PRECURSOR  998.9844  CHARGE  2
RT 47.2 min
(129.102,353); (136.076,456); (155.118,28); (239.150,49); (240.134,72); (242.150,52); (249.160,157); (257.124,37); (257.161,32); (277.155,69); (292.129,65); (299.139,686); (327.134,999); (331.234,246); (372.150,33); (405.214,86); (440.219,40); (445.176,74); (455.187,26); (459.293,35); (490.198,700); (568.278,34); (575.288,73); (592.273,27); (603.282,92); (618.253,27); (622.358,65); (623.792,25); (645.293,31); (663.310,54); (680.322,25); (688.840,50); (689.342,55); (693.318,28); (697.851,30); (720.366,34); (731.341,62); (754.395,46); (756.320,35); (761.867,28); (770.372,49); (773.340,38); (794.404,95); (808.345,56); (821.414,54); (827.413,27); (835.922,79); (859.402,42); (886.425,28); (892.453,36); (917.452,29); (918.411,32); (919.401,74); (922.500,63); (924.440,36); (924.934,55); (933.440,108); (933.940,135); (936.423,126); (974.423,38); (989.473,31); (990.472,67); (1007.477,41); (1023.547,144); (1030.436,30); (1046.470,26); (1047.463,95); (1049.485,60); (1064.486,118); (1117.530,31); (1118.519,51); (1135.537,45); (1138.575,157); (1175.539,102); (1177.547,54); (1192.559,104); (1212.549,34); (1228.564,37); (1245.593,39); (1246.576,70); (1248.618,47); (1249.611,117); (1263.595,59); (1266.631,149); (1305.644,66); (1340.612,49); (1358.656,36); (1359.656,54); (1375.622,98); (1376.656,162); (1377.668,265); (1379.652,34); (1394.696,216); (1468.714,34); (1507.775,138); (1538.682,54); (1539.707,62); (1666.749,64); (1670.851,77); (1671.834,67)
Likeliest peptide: YYYIQQDTKGDYQKAL
Reliability: 0.99
Also possible: none close
PTMs: none | Monoisotopic mass: 1995.9578 Da | Precursor error: -1.8 ppm | Share of listed intensity explained: 68% | Bonds covered: 13 of 15
Annotation: Imm-Y at 136.076; int IQ at 242.150; int YI-CO at 249.160; int QQ at 257.124; int QK at 257.161; int YI at 277.155; int YQ at 292.129; a2 at 299.139; b2 at 327.134; y3 at 331.234; int QQD at 372.150; int YIQ at 405.214; int YYI at 440.219; y4 at 459.293; b3 at 490.198; int YYIQ at 568.278; a4 at 575.288; b4 at 603.282; y5 at 622.358; y12-H2O++ at 688.840; y12-NH3++ at 689.342; y12++ at 697.851; b5 at 731.341; y13++ at 754.395; y7 at 794.404; y14-NH3++ at 827.413; y14++ at 835.922; b6 at 859.402; y15++ at 917.452; y8 at 922.500; b15-H2O++ at 924.440; b15-NH3++ at 924.934; b15++ at 933.440; b15++ M+1 at 933.940; b7 at 974.423; precursor-NH3++ at 990.472; y9 at 1023.547; y10 at 1138.575; y11-H2O at 1248.618; y11-NH3 at 1249.611; y11 at 1266.631; b11 at 1375.622; y12-NH3 at 1377.668; y12 at 1394.696; y13 at 1507.775; b12 at 1538.682; b13 at 1666.749; y14 at 1670.851

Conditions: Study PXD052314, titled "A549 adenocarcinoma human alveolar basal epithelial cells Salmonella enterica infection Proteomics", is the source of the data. Species listed for the study: Escherichia coli and Homo sapiens. Conditions of this sample: strain: A549; material: cells. Was there a digestion step? No, the peptides were measured without protease treatment. Mass spectrometer Orbitrap Exploris 480, fragmentation HCD.